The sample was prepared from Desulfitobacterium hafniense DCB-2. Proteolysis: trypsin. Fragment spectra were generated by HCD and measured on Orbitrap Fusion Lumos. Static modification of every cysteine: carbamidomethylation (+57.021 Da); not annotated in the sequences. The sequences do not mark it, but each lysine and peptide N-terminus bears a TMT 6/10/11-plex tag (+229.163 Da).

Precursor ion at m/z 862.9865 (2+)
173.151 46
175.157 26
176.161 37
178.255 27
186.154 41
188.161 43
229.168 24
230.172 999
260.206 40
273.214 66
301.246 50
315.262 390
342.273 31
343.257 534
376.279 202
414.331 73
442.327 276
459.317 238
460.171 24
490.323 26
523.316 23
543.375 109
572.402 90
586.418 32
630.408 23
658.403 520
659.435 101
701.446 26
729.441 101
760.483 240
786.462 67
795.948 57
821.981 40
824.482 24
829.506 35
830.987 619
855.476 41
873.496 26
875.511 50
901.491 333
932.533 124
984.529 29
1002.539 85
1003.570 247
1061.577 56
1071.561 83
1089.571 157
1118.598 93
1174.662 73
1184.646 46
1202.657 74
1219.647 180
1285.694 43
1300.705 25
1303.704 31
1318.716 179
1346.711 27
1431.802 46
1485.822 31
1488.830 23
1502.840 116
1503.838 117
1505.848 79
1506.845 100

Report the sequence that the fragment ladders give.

The precursor, m/z 862.9865 with charge state 2+, has neutral mass 1723.958 Da.

Stepping through the y ions from the C-terminus, beginning from water plus a proton (19.018):
y1 376.279: +357.261 = K(+229.16)
y2 523.316: +147.037 = M(+15.99)
y? 824.482: +301.166 = a gap, left open
Gap between the last y ion and the whole peptide (MH+): 900.48 = a gap, left open

Series: b; read from: N-terminus; start: a proton (1.007):
b1 343.257: +342.250 = L/I with the terminal +229.16
b2 442.327: +99.070 = V
b3 543.375: +101.048 = T
b4 658.403: +115.028 = D
b5 729.441: +71.038 = A
b6 786.462: +57.021 = G
b7 901.491: +115.029 = D
b8 1002.539: +101.048 = T
b9 1089.571: +87.032 = S
b10 1202.657: +113.086 = L/I
Difference between MH+ less water and the last b ion: 504.30 = possibly K(+229.16) + M(+15.99)

Answer: the peptide is IVTDAGDTSLM[Oxidation]K, with calculated mass 1723.943 Da. The steps do not tell L from I, so the letters chosen there are not shown by the ladders.

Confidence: 99%
Fragment assignments:
y1: 376.279
y2: 523.316
y5: 824.482
b1: 343.257
b2: 442.327
b3: 543.375
b4: 658.403
b5: 729.441
b6: 786.462
b7: 901.491
b8: 1002.539
b9: 1089.571
b10: 1202.657
y2-CH4SO: 459.317
y3-CH4SO: 572.402
y4-CH4SO: 659.435
y5-CH4SO: 760.483
y6-CH4SO: 875.511
y7-CH4SO: 932.533
y8-CH4SO: 1003.570
y9-CH4SO: 1118.598
y10-CH4SO: 1219.647
y11-CH4SO: 1318.716
b8-H2O: 984.529
b9-H2O: 1071.561
b10-H2O: 1184.646
b11-CH4SO: 1285.694
a1: 315.262
a2: 414.331
a4: 630.408
a5: 701.446
a7: 873.496
a9: 1061.577
a10: 1174.662
p-CH4SO++: 830.987
intact tag: 230.172